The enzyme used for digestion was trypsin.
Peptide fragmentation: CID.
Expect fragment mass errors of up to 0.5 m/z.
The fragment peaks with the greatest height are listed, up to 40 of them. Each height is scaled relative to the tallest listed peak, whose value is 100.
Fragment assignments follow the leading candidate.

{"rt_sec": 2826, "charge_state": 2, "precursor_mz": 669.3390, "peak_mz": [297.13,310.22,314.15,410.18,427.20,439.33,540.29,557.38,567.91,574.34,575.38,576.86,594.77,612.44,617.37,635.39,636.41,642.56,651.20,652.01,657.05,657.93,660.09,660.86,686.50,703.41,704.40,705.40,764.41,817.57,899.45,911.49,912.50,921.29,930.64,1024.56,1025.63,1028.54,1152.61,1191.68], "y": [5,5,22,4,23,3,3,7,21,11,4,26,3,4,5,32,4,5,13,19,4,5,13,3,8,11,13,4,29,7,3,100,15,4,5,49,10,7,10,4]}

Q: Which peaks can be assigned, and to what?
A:
b3-NH3 297.13
y2 310.22
b3 314.15
b4-NH3 410.18
b4 427.20
y3 439.33
b5-NH3 557.38
y9-H2O++ 567.91
b5 574.34
b5 M+1 575.38
y9++ 576.86
y10++ 612.44
y5-H2O 617.37
y5 635.39
y5 M+1 636.41
b6 703.41
y6 764.41
b8 899.45
y7 911.49
y7 M+1 912.50
y8 1024.56
y8 M+1 1025.63
b9 1028.54
y9 1152.61
b10 1191.68

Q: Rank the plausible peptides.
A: NAQIFEPVEYK
Match confidence: 99%
Alternatives: none

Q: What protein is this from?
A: Uncharacterized protein (SAMN02745229_00046, A0A1M5PNP3, Butyrivibrio fibrisolvens), residues 90 to 100.

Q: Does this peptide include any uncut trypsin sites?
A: No, none.

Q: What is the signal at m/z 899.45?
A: It is b8 at m/z 899.45: the first 8 residues (NAQIFEPV), charge 1+.